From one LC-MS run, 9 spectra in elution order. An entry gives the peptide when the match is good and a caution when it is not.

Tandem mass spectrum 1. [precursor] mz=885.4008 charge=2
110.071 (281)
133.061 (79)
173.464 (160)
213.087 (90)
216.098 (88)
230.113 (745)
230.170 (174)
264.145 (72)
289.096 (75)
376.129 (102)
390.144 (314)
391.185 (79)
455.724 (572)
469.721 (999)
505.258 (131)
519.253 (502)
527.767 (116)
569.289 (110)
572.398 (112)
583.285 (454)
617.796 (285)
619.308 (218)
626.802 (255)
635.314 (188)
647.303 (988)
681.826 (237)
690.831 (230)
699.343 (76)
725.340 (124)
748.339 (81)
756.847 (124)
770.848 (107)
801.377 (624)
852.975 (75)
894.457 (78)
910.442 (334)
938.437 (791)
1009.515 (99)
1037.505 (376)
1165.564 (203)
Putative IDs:
1. [+229.1629]-C[+57.0215]Q[+0.9840]QPGHVQSQC[+57.0215]PN	0.75
2. [+229.1629]-C[+57.0215]QQ[+0.9840]PGHVQSQC[+57.0215]PN	0.25
Same sequence; the site is what is uncertain.
Protein match: DNA-binding protein hexbp-like protein (CTHT_0063610, G0SEG0) | Protein's organism: Chaetomium thermophilum
Peak labels (first sequence): imm H at 110.07, y1 at 133.06, y2-NH3 at 213.09, QS internal at 216.10, y2 at 230.11, intact tag at 230.17, QC[+57.0215] internal at 289.10, SQC[+57.0215] internal at 376.13, y3 at 390.14, b6 2+ at 469.72, b8 2+ at 583.29, b9-H2O 2+ at 617.80, a3 at 619.31, b9 2+ at 626.80, b3 at 647.30, b10-H2O 2+ at 681.83, b10 2+ at 690.83, b11 2+ at 770.85, b5 at 801.38, a6 at 910.44, b6 at 938.44, a7 at 1009.52, b7 at 1037.51, b8 at 1165.56

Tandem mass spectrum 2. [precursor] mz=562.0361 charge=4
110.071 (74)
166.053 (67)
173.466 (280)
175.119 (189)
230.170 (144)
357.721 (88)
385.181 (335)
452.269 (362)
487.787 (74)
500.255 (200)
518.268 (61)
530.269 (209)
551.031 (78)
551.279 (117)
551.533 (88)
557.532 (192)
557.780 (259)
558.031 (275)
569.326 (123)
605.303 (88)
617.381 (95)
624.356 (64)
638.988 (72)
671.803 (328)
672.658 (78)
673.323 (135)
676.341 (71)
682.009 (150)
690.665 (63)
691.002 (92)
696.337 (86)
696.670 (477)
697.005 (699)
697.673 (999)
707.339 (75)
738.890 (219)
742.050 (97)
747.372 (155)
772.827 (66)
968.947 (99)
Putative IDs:
1. [+229.1629]-NK[+229.1629]SDATTANDAASANASR + a sodium ion in place of a proton (+21.982 Da) (site open)	0.90
Protein match: RNA polymerase II degradation factor 1 (CTHT_0035110, G0S6P4) | Protein's organism: Chaetomium thermophilum
Peak labels: y1 at 175.12, intact tag at 230.17, b4 2+ at 452.27, b5 2+ at 487.79, y5-H2O at 500.26, y5 at 518.27, p-H2O 4+ at 557.53, p-NH3 4+ at 557.78, p-NH3 4+ M+1 at 558.03, y6 at 605.30, b8 2+ at 624.36, y14 2+ at 671.80, y7 at 676.34, y8 at 747.37, y16 2+ at 772.83

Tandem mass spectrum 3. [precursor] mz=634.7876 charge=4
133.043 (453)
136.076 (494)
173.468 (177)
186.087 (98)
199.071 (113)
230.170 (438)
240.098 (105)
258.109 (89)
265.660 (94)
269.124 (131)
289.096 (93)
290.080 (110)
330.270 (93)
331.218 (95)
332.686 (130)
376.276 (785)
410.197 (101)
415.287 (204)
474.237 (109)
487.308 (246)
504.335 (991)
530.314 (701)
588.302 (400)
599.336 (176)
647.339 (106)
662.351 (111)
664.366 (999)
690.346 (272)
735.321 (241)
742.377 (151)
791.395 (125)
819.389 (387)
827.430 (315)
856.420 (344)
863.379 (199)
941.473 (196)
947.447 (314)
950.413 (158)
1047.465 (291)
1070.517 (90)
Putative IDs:
1. K[+229.1629]GDC[+57.0215]EQC[+57.0215]SSGQENYC[+57.0215]QK[+229.1629]	0.90
2. [+229.1629]-KGDC[+57.0215]EQC[+57.0215]SSGQENYC[+57.0215]QK[+229.1629]	0.10
Same sequence; the site is what is uncertain.
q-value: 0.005 | Protein match: alcohol dehydrogenase (NADP(+)) (CTHT_0000590, G0RYU3) | Protein's organism: Chaetomium thermophilum | Residues the ladder does not order: K1-G2, C7-Q11
Peak labels (first sequence): imm C(cam) at 133.04, imm Y at 136.08, GQ internal at 186.09, intact tag at 230.17, EQ-H2O internal at 240.10, EQ internal at 258.11, b3 2+ at 265.66, QC[+57.0215] internal at 289.10, C[+57.0215]E internal at 290.08, a1 at 330.27, y3 2+ at 332.69, y1 at 376.28, b5 2+ at 410.20, b2 at 415.29, y2-NH3 at 487.31, y2 at 504.34, b3 at 530.31, y3-NH3 at 647.34, a4 at 662.35, y3 at 664.37, b4 at 690.35, a5 at 791.40, b5 at 819.39, y4 at 827.43, y5 at 941.47, b6 at 947.45, y6 at 1070.52

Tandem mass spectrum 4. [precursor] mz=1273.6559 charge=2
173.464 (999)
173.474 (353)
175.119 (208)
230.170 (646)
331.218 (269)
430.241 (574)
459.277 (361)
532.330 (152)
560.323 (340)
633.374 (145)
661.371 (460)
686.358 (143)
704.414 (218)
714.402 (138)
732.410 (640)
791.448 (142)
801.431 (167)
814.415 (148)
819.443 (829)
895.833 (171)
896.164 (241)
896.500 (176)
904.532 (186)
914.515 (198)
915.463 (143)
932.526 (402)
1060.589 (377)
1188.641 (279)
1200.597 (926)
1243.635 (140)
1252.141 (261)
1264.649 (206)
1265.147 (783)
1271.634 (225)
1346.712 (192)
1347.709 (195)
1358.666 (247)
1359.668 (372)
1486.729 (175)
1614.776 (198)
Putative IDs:
1. [+229.1629]-TQTTASIQQSAPSTTQQQPSAR	0.99
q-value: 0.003 | Protein match: Iron-sulfur assembly protein 1 (CTHT_0000960, G0RYX9) | Protein's organism: Chaetomium thermophilum | Residues the ladder does not order: P12-T14, P19-A21
Peak labels: y1 at 175.12, intact tag at 230.17, b1 at 331.22, y4 at 430.24, b2 at 459.28, a3 at 532.33, b3 at 560.32, a4 at 633.37, b4 at 661.37, y6 at 686.36, a5 at 704.41, b5-H2O at 714.40, b5 at 732.41, a6 at 791.45, b6-H2O at 801.43, y7 at 814.42, b6 at 819.44, a7 at 904.53, b7-H2O at 914.52, y8 at 915.46, b7 at 932.53, b8 at 1060.59, b9 at 1188.64, y11 at 1200.60, p-H2O 2+ at 1264.65, p-NH3 2+ at 1265.15, y12 at 1271.63, b11 at 1346.71, b11 M+1 at 1347.71, y13 at 1358.67, y13 M+1 at 1359.67, y14 at 1486.73, y15 at 1614.78

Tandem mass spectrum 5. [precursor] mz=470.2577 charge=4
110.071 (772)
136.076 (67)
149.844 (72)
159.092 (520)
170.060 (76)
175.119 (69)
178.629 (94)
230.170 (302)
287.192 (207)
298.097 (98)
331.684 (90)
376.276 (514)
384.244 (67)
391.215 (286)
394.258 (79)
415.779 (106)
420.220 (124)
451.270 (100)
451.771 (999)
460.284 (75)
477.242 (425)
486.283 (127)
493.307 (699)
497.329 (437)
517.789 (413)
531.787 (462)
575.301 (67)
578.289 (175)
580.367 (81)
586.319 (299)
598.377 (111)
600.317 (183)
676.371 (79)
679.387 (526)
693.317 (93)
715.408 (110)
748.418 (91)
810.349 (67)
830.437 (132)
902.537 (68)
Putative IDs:
1. [+229.1629]-K[+229.1629]AEDC[+57.0215]HWN[+0.9840]K[+229.1629] selected as M+2	0.75
2. [+229.1629]-K[+229.1629]AEDC[+57.0215]HWNK[+229.1629] selected as M+3	0.15
A deamidated peptide is hard to tell from a heavier isotope of the unmodified one.
Protein match: alpha-1,2-Mannosidase (CTHT_0016550, G0S2A6) | Protein's organism: Chaetomium thermophilum
Peak labels (first sequence): imm H at 110.07, imm W at 159.09, intact tag at 230.17, y1 at 376.28, b3 2+ at 394.26, b4 2+ at 451.77, b5 2+ at 531.79, b6 2+ at 600.32, b4 at 902.54

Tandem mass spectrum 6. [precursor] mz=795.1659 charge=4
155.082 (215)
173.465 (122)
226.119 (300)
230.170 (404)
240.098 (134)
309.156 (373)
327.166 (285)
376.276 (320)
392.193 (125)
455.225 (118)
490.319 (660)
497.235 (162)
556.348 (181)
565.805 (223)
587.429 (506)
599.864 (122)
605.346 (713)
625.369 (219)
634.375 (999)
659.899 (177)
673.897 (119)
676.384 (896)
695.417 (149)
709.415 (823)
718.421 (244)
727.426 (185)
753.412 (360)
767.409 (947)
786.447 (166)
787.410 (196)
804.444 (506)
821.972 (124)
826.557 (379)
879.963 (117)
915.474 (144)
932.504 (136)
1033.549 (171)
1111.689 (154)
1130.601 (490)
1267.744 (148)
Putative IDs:
1. [+229.1629]-K[+229.1629]PAAPSTSS[+79.9663]PAPGATTSPTQQADNK[+229.1629]	0.95
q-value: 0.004 | Protein match: Uncharacterized protein (CTHT_0001800, G0RZ59) | Protein's organism: Chaetomium thermophilum | Residues the ladder does not order: P2-A4, P5-T7, S9-A11, P12-A14, T15-S17
Peak labels: PG internal at 155.08, APG internal at 226.12, intact tag at 230.17, PTQ-H2O internal at 309.16, PTQ internal at 327.17, y1 at 376.28, PTQQ internal at 455.23, y2 at 490.32, b7 2+ at 556.35, y8 2+ at 565.81, b1 at 587.43, b8 2+ at 599.86, y3 at 605.35, b9-H3PO4 2+ at 634.38, y4 at 676.38, b11-H3PO4 2+ at 718.42, b11 2+ at 767.41, y5-NH3 at 787.41, y5 at 804.44, b4 at 826.56, b14 2+ at 879.96, y6-NH3 at 915.47, y6 at 932.50, y7 at 1033.55, b7 at 1111.69, y8 at 1130.60, b9-H3PO4 at 1267.74

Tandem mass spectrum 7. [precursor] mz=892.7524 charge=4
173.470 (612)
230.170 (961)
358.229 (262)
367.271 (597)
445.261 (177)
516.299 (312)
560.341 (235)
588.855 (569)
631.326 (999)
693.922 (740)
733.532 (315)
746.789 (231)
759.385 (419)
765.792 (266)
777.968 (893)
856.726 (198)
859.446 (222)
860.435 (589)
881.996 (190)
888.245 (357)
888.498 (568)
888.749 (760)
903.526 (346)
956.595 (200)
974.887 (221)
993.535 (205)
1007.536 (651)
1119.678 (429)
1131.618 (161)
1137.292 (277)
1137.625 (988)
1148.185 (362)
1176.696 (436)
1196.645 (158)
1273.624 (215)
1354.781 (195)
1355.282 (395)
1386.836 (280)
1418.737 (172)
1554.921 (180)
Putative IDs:
1. [+229.1629]-QSAN[+0.9840]QTPSTQGPTQK[+229.1629]PAPIGPSSDK[+229.1629]K[+229.1629]	0.98
Protein match: Uncharacterized protein (CTHT_0001800, G0RZ59) | Protein's organism: Chaetomium thermophilum | Residues the ladder does not order: P7-Q10, P12-Q14, P16-A17, P18-I19, P21-D24
Peak labels: intact tag at 230.17, b1 at 358.23, y2 2+ at 367.27, b2 at 445.26, b3 at 516.30, y6 2+ at 560.34, y7 2+ at 588.86, b4 at 631.33, y9 2+ at 693.92, y2 at 733.53, y15 3+ at 746.79, b5 at 759.39, y16 3+ at 765.79, y11 2+ at 777.97, b6 at 860.44, p-H2O 4+ at 888.25, p-NH3 4+ at 888.50, p-NH3 4+ M+1 at 888.75, y20 3+ at 903.53, y12 2+ at 956.60, b15 2+ at 1007.54, y6 at 1119.68, y16 2+ at 1148.19, y7 at 1176.70, b19 2+ at 1196.65, b10 at 1273.62, y20 2+ at 1354.78, y20 2+ M+1 at 1355.28, y9 at 1386.84, y11 at 1554.92

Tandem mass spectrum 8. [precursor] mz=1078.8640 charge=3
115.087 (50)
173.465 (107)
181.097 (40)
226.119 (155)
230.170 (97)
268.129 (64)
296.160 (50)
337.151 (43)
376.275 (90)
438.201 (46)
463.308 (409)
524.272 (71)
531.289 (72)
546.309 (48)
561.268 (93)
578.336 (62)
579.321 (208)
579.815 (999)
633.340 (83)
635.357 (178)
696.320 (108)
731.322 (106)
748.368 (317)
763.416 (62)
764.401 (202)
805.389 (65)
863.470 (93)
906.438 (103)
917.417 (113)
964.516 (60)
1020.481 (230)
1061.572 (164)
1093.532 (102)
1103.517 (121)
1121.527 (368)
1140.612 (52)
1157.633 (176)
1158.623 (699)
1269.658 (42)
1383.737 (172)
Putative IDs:
1. [+229.1629]-NTTSN[+0.9840]GTNTPSTSTEQPQPPTVEGN[+0.9840]SK[+229.1629]	0.99
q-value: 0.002 | Protein match: Ribosome maturation protein SDO1 (CTHT_0026450, G0S6J6) | Protein's organism: Chaetomium thermophilum | Residues the ladder does not order: N1-T3, P10-Q16, P17-Q18
Peak labels: QP internal at 226.12, intact tag at 230.17, PPT internal at 296.16, y1 at 376.28, y2 at 463.31, PPTVE internal at 524.27, y8 2+ at 531.29, b3 at 546.31, y3 at 578.34, y9 2+ at 579.82, b4 at 633.34, y4 at 635.36, b5 at 748.37, y5 at 764.40, b6 at 805.39, y6 at 863.47, b7 at 906.44, y7 at 964.52, b8 at 1020.48, y8 at 1061.57, a9 at 1093.53, b9-H2O at 1103.52, b9 at 1121.53, y9-H2O at 1140.61, y9 at 1158.62, y10-NH3 at 1269.66, y11 at 1383.74

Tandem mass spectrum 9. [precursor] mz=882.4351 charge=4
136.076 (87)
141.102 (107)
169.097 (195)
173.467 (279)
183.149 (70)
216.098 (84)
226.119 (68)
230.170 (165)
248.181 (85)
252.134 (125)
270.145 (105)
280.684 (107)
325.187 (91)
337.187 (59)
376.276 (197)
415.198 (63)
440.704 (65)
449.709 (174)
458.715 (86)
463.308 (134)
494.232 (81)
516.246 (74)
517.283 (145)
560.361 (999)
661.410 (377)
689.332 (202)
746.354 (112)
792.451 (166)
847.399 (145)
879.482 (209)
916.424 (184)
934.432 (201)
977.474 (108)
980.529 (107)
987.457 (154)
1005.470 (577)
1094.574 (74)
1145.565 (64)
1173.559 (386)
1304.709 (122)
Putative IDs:
1. [+229.1629]-TAN[+0.9840]GN[+0.9840]GTSAPAPATYTVDSNTPLNTSMTPSK[+229.1629]	0.95
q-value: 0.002 | Protein match: Arginase (CTHT_0049080, G0SB67) | Protein's organism: Chaetomium thermophilum | Residues the ladder does not order: T1-N3, G4-N5, P10-A11, P12-T21, P22-L23
Peak labels: imm Y at 136.08, AP-CO internal at 141.10, AP internal at 169.10, NT internal at 216.10, intact tag at 230.17, PAT-H2O internal at 252.13, PAT internal at 270.15, y3 2+ at 280.68, PLN internal at 325.19, APAP internal at 337.19, y1 at 376.28, y2 at 463.31, b3 at 517.28, y3 at 560.36, y4 at 661.41, b5 at 689.33, b6 at 746.35, y5 at 792.45, b7 at 847.40, y6 at 879.48, b8-H2O at 916.42, b8 at 934.43, a9 at 977.47, y7 at 980.53, b9-H2O at 987.46, b9 at 1005.47, y8 at 1094.57, a11 at 1145.57, b11 at 1173.56, y10 at 1304.71

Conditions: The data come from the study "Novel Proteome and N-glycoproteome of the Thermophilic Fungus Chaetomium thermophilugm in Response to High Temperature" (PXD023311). organism=Thermochaetoides thermophila. Conditions of this sample: strain: CGMCC 3.17990; material: mycelium; medium: CCM medium; time: 3 days growth; temperature: 30, 50 and 55 °C mixed in one TMT set; fraction: 1. Digestion protease: trypsin. Measured on Q Exactive Plus (HCD).